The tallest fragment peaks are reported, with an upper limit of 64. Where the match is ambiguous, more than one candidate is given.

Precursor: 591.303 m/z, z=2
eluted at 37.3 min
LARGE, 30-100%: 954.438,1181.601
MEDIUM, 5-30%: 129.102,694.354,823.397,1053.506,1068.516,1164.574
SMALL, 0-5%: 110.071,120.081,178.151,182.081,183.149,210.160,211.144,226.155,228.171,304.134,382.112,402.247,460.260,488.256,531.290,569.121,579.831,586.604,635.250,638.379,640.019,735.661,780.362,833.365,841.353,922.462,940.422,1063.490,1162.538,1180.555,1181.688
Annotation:
m/z 402.247: y3 +NRI
m/z 531.290: y4 +E
m/z 694.354: y5 +Y
m/z 823.397: y6 +E
m/z 954.438: y7 +M
m/z 1053.506: y8 +V
m/z 228.171: b2 +KV
m/z 488.256: b4 +ME
m/z 780.362: b6 +YE
m/z 210.160: b2-H2O
m/z 211.144: b2-NH3
m/z 460.260: a4
m/z 1181.601: precursor
Top hit: KVMEYENRI (99%)
Modified residues: none | Share of listed intensity explained: 71% | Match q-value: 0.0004 | From protein: Calcium uptake protein 1, mitochondrial (MICU1, Q9BPX6) | Species: Homo sapiens | Order not fixed by the main ion series: N7-I9

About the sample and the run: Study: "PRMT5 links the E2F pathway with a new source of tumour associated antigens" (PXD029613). Biological source: Homo sapiens. Undigested sample; no protease applied. Data were collected on Orbitrap Fusion Lumos.